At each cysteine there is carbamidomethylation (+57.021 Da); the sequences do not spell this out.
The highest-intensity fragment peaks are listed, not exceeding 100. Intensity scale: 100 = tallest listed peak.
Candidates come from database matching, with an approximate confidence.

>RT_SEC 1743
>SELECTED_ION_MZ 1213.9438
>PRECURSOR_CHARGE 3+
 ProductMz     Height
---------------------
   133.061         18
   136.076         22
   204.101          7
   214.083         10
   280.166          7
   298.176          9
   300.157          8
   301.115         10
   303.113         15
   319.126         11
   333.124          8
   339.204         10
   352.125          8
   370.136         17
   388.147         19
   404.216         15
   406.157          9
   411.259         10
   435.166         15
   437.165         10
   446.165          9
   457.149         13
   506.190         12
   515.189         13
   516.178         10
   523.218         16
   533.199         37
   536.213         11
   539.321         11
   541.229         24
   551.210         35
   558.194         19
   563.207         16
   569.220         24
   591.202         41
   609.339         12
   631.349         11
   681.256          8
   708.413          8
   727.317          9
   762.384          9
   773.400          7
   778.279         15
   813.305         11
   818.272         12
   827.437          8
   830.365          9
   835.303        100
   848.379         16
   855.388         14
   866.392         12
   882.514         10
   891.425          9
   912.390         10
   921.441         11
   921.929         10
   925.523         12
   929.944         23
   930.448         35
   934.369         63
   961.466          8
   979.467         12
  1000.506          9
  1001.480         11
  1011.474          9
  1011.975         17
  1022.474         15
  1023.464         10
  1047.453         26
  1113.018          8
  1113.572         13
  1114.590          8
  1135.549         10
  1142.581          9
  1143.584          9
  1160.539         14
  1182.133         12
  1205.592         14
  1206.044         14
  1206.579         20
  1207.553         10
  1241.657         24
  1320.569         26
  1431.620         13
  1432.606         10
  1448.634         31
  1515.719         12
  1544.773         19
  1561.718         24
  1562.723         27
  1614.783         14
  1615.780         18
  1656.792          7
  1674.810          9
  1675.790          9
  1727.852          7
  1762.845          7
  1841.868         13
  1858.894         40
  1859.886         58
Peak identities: 404.216: y4, 631.349: y7, 762.384: y8, 891.425: y9, 1022.474: y10, 1135.549: y11, 1206.579: y12, 1544.773: y15, 1858.894: y18, 929.944: y18^2, 609.339: b6, 708.413: b7, 1000.506: b9, 1113.572: b10, 1241.657: b11, 1841.868: y18-NH3, 921.441: y18-NH3^2, 136.076: Imm-Y, 930.448: y18^2 M+1, 1859.886: y18 M+1
Candidates: {"VPGQVQVYELQPSNLEADQPLQAIMEMGAVAADK": "good"}
Mods: none
Elemental formula: C158H255N41O53S2
Monoisotopic mass: 3638.7960 Da
Matched intensity: 23%
Protein match: BAG family molecular chaperone regulator 3 (BAG3, O95817)
Species: Homo sapiens
Neutral mass: 3638.810 Da
Order not shown by the fragments: V1-Q6, Y8-E9, P12-E16, A17-Q19, P20-Q22, G28-V30, A31-K34

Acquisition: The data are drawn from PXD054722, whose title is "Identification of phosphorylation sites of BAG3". Taxon: Homo sapiens. The sample: strain: HEK293; material: cells; genotype: BAG3-FLAG + empty Myc vector; extract: anti-FLAG immunoprecipitate, BAG3 gel band, trypsin digest. Proteins were proteolysed with trypsin. Mass spectrometer: Q Exactive. Fragmentation method: HCD.